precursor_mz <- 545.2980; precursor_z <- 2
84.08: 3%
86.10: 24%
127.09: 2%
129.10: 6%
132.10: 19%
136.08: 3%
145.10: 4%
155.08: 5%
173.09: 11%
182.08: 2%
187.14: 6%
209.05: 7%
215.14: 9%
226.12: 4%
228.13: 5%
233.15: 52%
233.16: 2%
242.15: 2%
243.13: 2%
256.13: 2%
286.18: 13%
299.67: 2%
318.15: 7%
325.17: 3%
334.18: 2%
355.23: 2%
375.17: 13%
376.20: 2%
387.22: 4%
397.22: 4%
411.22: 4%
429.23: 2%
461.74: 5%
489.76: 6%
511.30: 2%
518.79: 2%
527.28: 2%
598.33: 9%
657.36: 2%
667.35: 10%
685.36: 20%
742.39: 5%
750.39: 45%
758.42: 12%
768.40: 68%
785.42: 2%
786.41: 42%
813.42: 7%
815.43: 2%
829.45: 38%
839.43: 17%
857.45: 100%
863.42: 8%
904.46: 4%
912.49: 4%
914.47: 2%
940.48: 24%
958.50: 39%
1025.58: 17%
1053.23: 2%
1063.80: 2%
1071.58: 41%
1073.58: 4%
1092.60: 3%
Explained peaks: 132.10 -> y1+ +L, 233.15 -> y2+ +T, 511.30 -> b5+, 598.33 -> b6+ +S, 299.67 -> b6++, 685.36 -> b7+ +S, 786.41 -> b8+ +T, 857.45 -> b9+ +A, 429.23 -> b9++, 958.50 -> b10+ +T, 215.14 -> y2-H2O+, 286.18 -> y3-H2O+, 387.22 -> y4-H2O+, 667.35 -> b7-H2O+, 334.18 -> b7-H2O++, 768.40 -> b8-H2O+, 839.43 -> b9-H2O+, 940.48 -> b10-H2O+, 657.36 -> a7+, 758.42 -> a8+, 829.45 -> a9+, 145.10 -> internal TA-CO, 155.08 -> internal TA-H2O, 173.09 -> internal TA, 86.10 -> Imm-L/I
Putative IDs:
1) RPVASSSTATL (99%)
Modified residues: none
Elemental formula: C45H80N14O17
Calculated monoisotopic mass: 1088.5826 Da
Matched intensity: 69%
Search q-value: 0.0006
Precursor neutral mass: 1088.581 Da

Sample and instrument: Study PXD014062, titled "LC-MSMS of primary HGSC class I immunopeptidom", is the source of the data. Organism: Homo sapiens. The sample: material: ovarian tumor tissue; clinical group: high-grade serous ovarian carcinoma; extract: MHC class I immunoprecipitated peptides (W6/32). No digest: the peptides were measured without adding a protease. Which instrument? Q Exactive HF.